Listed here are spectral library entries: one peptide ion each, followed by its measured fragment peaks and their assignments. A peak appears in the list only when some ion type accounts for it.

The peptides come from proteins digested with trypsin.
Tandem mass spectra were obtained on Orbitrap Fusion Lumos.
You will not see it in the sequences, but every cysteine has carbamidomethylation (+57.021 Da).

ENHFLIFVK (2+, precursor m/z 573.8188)
102.055|8[a(1)+] 110.071|54[imm H] 120.081|69[imm F] 129.102|60[y(1)-H2O+]
130.086|57[y(1)-NH3+] 147.113|100[y(1)+] 199.181|11[internal LI-CO] 226.081|9[b(2)-H2O+]
227.066|7[b(2)-NH3+] 227.176|8[internal LI] 228.170|8[y(2)-H2O+] 233.165|12[internal FL-CO]
244.093|8[b(2)+] 246.181|47[y(2)+] 257.139|11[internal HF-CO] 261.157|18[internal FL]
285.134|12[internal HF] 363.140|34[b(3)-H2O+] 364.128|14[b(3)-NH3+] 374.243|19[internal FLI]
381.151|45[b(3)+] 393.250|37[y(3)+] 398.218|6[internal HFL] 500.783|7[y(8)-NH3++]
506.330|15[y(4)+] 510.205|46[b(4)-H2O+] 528.218|36[b(4)+] 564.815|30[parent-H2O++]
565.310|33[parent-NH3++] 619.416|33[y(5)+] 623.289|63[b(5)-H2O+] 641.302|56[b(5)+]
726.396|6[a(6)+] 736.374|39[b(6)-H2O+] 737.365|34[b(6)-NH3+] 754.390|59[b(6)+]
766.486|60[y(6)+] 883.444|12[b(7)-H2O+] 901.458|36[b(7)+] 903.543|77[y(7)+]
1146.629|75[parent+]
Confidence: secure

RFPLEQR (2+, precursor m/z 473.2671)
101.070|1[imm Q] 112.086|2[imm R-NH3] 129.113|1[a(1)+] 157.109|3[y(1)-H2O+]
158.092|2[y(1)-NH3+] 175.119|7[y(1)+] 276.181|1[a(2)+] 286.148|3[y(2)-NH3+]
303.176|14[y(2)+] 486.318|2[a(4)+] 514.312|5[b(4)+] 615.361|5[a(5)+]
626.328|1[b(5)-NH3+] 642.355|10[y(5)+] 643.355|15[b(5)+] 743.413|1[a(6)+]
771.407|4[b(6)+] 789.421|8[y(6)+] 945.524|100[parent+]
Confidence: secure

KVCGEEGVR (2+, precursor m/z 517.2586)
175.118|8[y(1)+] 210.159|3[b(2)-H2O+] 228.171|5[b(2)+] 331.208|6[y(3)+]
460.252|7[y(4)+] 646.320|20[y(6)+] 806.343|100[y(7)+] 905.411|59[y(8)+]
Confidence: secure

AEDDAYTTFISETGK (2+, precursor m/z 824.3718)
102.055|14[imm E] 120.080|6[imm F] 129.102|9[y(1)-H2O+] 136.076|20[imm Y]
147.113|9[y(1)+] 173.092|76[a(2)+] 186.124|5[y(2)-H2O+] 187.070|7[internal DA]
201.087|62[b(2)+] 204.134|20[y(2)+] 207.112|6[internal AY-CO] 217.081|5[internal SE]
227.066|8[internal ED-H2O] 231.061|19[internal DD] 235.107|6[internal AY] 245.078|7[internal ED]
249.121|7[internal TF] 265.118|7[internal YT] 302.098|37[internal DDA] 305.181|53[y(3)+]
316.113|24[b(3)+] 342.092|19[internal EDD-H2O] 360.103|12[internal EDD] 413.130|27[b(4)-H2O+]
416.214|13[y(4)-H2O+] 431.140|35[b(4)+] 434.223|17[y(4)+] 463.255|5[internal TTFI]
465.159|7[internal DDAY] 474.180|7[a(5)+] 484.168|6[b(5)-H2O+] 502.174|18[b(5)+]
503.244|7[y(5)-H2O+] 521.256|98[y(5)+] 634.340|43[y(6)+] 781.408|45[y(7)+]
882.455|56[y(8)+] 965.484|10[y(9)-H2O+] 983.502|100[y(9)+] 1128.553|11[y(10)-H2O+]
1146.565|65[y(10)+] 1217.607|21[y(11)+] 1332.640|7[y(12)+]
Confidence: secure

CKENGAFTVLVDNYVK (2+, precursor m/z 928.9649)
129.102|100[y(1)-H2O+] 130.086|13[y(1)-NH3+] 133.043|23[a(1)+] 136.076|34[imm Y]
147.113|32[y(1)+] 213.159|13[internal VL] 230.077|12[internal DN] 243.109|10[internal NGA]
246.180|29[y(2)+] 250.118|8[internal NY-CO] 271.122|31[b(2)-H2O+] 272.104|40[b(2)-NH3+]
278.113|11[internal NY] 289.131|55[b(2)+] 314.206|8[internal TVL] 329.146|12[internal VDN]
377.181|10[internal NYV] 393.141|20[internal DNY] 400.168|15[b(3)-H2O+] 409.244|17[y(3)+]
418.174|45[b(3)+] 442.231|7[internal LVDN] 492.207|12[internal VDNY] 495.236|7[b(9)-H2O++]
504.226|8[b(9)++] 506.255|7[y(4)-NH3+] 515.192|7[b(4)-NH3+] 523.285|44[y(4)+]
532.221|10[b(4)+] 572.208|7[b(5)-NH3+] 589.239|10[b(5)+] 638.314|57[y(5)+]
643.245|8[b(6)-NH3+] 660.276|17[b(6)+] 737.380|33[y(6)+] 807.352|11[b(7)+]
850.458|52[y(7)+] 908.392|10[b(8)+] 920.449|7[parent-NH3++] 949.534|14[y(8)+]
1007.462|29[b(9)+] 1050.585|22[y(9)+] 1120.552|13[b(10)+] 1197.661|30[y(10)+]
1325.714|24[y(12)+] 1334.662|8[b(12)+] 1439.746|17[y(13)+] 1568.766|21[y(14)+]
Confidence: secure